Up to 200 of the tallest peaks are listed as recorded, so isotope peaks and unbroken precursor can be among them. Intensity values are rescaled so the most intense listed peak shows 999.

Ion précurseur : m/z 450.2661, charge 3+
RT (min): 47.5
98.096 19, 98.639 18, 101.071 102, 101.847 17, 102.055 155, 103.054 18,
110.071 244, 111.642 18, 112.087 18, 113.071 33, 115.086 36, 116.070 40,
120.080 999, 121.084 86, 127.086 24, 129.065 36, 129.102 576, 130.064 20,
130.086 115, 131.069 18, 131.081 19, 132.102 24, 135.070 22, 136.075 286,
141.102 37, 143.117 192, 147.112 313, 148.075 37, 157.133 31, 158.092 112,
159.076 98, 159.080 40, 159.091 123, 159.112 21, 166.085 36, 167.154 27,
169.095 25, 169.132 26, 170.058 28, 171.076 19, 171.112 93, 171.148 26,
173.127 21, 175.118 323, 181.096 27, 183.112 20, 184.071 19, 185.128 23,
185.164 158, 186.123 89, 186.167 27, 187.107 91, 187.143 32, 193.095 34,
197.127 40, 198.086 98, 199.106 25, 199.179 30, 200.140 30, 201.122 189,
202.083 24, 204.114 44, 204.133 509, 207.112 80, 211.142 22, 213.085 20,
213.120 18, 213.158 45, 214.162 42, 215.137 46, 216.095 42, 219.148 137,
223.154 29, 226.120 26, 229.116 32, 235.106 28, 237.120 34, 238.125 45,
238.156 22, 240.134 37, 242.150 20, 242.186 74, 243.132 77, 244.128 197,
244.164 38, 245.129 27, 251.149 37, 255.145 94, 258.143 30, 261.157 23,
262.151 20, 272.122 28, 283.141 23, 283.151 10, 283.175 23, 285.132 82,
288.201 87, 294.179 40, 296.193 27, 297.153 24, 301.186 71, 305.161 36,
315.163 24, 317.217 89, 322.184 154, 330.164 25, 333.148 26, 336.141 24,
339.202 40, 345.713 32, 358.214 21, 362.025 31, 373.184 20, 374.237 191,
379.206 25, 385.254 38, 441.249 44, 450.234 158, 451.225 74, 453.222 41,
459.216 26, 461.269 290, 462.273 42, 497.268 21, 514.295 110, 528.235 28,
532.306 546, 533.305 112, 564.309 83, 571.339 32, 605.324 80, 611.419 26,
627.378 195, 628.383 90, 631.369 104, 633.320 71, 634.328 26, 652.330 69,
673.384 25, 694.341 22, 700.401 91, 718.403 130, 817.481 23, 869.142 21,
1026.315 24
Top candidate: LKLESFVASGLGK
Reliability: confident
Chemical formula: C62H105N15O18
Monoisotopic mass: 1347.7762 Da
Matched intensity: 45%
Taxon: Phaeodactylum tricornutum
Residues the ladder does not order: L1-K2, L3-S5
Peak identities:
102.055 E immonium
120.080 F immonium
121.084 F immonium isotope
129.102 y1-H2O
130.086 y1-NH3
147.112 y1
159.112 y3^2+
169.132 b3-H2O^2+
186.123 y2-H2O
187.107 y2-NH3
198.086 internal ASG-H2O
204.133 y2
216.095 internal ASG
242.186 b2
258.143 y6-NH3^2+
315.163 internal VASG
317.217 y3
330.164 internal LES
374.237 y4
461.269 y5
462.273 y5 isotope
514.295 y6-H2O
532.306 y6
533.305 y6 isotope
571.339 b5
631.369 y7
700.401 b6-H2O
718.403 b6
817.481 b7

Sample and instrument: Material from Phaeodactylum tricornutum was analysed. The sample: material: cells. Protein digestion was performed with trypsin. Recorded on Q Exactive Plus.